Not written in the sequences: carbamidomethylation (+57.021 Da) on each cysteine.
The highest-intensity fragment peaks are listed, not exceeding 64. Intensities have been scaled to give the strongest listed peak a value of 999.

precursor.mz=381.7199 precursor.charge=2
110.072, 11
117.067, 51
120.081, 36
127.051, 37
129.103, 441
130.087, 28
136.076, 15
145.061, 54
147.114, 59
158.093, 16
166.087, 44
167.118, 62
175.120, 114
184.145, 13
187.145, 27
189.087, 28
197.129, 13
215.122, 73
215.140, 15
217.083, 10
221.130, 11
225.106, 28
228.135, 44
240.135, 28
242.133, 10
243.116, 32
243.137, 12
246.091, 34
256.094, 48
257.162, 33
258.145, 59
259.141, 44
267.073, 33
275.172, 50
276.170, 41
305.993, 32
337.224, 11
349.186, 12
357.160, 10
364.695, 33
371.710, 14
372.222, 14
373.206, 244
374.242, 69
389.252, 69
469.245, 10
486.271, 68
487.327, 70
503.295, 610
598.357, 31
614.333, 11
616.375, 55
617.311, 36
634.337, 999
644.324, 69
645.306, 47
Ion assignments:
m/z 158.093: y1-17
m/z 175.120: y1
m/z 187.145: internal LT-28
m/z 197.129: internal LT-18
m/z 215.140: internal LT
m/z 228.135: internal NL
m/z 242.133: b2-18
m/z 243.116: b2-17
m/z 246.091: internal MN
m/z 259.141: y2-17
m/z 276.170: y2
m/z 357.160: b3-17
m/z 372.222: y3-17
m/z 373.206: precursor-17^2
m/z 389.252: y3
m/z 486.271: y4-17
m/z 503.295: y4
m/z 617.311: y5-17
m/z 634.337: y5
Proposed sequence: KMNLTR
Certainty: high, 99%
Also possible: n/a
Matched intensity: 59% | Bond coverage: 5 of 5 | From protein: 26S proteasome regulatory subunit 8 (PSMC5, P62195) | Position in protein: 335-340 | Precursor neutral mass: 761.425 Da | Order taken from the database: none

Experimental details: Sample origin: Homo sapiens. Proteins were cut into peptides with trypsin. The spectra were recorded with HCD fragmentation.